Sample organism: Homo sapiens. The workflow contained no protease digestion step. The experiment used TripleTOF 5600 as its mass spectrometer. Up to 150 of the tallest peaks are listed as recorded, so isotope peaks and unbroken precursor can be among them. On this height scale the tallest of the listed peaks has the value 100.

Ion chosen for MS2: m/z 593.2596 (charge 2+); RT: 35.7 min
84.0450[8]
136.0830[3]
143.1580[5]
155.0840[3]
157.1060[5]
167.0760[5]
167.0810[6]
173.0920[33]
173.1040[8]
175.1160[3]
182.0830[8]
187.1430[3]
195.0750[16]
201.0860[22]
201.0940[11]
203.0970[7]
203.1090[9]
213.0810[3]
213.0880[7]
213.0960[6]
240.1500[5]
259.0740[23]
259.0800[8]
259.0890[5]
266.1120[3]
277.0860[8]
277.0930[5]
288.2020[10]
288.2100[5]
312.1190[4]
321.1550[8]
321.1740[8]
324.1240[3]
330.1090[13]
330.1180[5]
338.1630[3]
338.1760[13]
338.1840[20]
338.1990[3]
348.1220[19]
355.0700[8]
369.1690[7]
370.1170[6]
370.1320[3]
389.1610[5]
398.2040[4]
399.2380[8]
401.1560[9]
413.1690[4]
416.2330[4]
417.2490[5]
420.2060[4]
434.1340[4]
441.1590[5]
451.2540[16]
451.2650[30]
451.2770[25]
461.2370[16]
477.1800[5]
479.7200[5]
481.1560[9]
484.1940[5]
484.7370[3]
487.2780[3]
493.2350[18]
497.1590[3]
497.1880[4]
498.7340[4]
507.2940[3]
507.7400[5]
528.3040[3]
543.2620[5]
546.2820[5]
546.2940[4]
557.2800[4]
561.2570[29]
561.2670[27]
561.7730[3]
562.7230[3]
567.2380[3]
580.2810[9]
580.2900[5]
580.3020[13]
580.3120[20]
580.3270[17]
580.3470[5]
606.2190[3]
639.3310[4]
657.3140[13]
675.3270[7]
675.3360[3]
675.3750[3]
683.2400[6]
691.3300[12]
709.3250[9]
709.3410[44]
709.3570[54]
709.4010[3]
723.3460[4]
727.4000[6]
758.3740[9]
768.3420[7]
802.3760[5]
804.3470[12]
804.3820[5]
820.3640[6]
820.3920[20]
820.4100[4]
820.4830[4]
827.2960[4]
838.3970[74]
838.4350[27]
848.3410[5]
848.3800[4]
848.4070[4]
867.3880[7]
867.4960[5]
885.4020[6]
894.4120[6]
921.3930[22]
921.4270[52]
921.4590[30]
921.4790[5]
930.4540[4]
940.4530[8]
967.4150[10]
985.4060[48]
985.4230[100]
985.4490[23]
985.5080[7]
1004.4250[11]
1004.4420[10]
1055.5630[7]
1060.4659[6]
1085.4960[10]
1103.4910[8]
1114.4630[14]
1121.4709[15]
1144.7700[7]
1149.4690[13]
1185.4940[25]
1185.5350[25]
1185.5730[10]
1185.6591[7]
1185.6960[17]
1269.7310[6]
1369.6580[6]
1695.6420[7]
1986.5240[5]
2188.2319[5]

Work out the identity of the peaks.
84.0450 [immonium E-H2O] | 173.0920 [a2] | 182.0830 [y1] | 201.0860 [b2] | 321.1550 [y2-NH3] | 330.1090 [b3-H2O] | 338.1840 [y2] | 348.1220 [b3] | 399.2380 [ELR internal] | 413.1690 [b4-CH4SO] | 451.2650 [y3] | 477.1800 [b4] | 493.2350 [y7++] | 561.2570 [p-CH4SO++] | 580.3120 [y4] | 606.2190 [b5] | 691.3300 [y5-H2O] | 709.3570 [y5] | 820.3920 [y6-H2O] | 838.3970 [y6] | 848.3410 [b7] | 921.4270 [y7-CH4SO] | 940.4530 [b8-CH4SO] | 967.4150 [y7-H2O] | 985.4230 [y7] | 1004.4420 [b8] | 1114.4630 [y8]

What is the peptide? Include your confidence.
AEM[+15.9949]EEELRY 0.99

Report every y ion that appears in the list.
y1, y2, y3, y4, y5, y6, y7 and y8.

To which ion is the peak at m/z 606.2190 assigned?
At m/z 606.2190: b5, corresponding to the first 5 residues (AEMEE), charge 1+.

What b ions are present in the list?
b2, b3, b4, b5, b7 and b8.